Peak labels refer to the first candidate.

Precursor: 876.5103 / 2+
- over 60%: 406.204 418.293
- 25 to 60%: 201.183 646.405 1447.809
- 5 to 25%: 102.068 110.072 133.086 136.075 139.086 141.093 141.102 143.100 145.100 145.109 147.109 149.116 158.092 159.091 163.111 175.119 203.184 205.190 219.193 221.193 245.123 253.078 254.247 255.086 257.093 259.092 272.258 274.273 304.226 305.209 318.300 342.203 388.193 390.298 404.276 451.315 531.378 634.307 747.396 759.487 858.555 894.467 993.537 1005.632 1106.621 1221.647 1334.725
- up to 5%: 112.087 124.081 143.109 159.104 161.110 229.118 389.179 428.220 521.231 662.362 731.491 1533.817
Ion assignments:
175.119,y1 +R
406.204,y4 +GSS
521.231,y5 +D
634.307,y6 +L
747.396,y7 +L
894.467,y8 +F
993.537,y9 +V
1106.621,y10 +L
1221.647,y11 +D
1334.725,y12 +L
418.293,b1 +[iTRAQ8plex]-L
531.378,b2 +L
646.405,b3 +D
759.487,b4 +L
858.555,b5 +V
1005.632,b6 +F
158.092,y1-NH3
245.123,y2-NH3
388.193,y4-H2O
389.179,y4-NH3
390.298,a1
731.491,a4
229.118,int LD
342.203,int LDL
112.087,imm. R-NH3
Call: [iTRAQ8plex]-LLDLVFLLDGSSR
Confidence in the match: almost certain
Modified residues: an iTRAQ 8-plex tag on the N-terminus
Formula: C73[13C]7H134N19[15N]O23
Calculated mass: 1751.0136 Da
Share of listed intensity explained: 51%
Source protein: von Willebrand factor (VWF, P04275)
Precursor neutral mass: 1751.006 Da
Order not shown by the fragments: G10-S12

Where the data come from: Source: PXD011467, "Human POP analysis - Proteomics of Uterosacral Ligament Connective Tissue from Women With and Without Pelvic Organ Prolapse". The sample was taken from Homo sapiens. The digestion used trypsin. Source instrument: Q Exactive.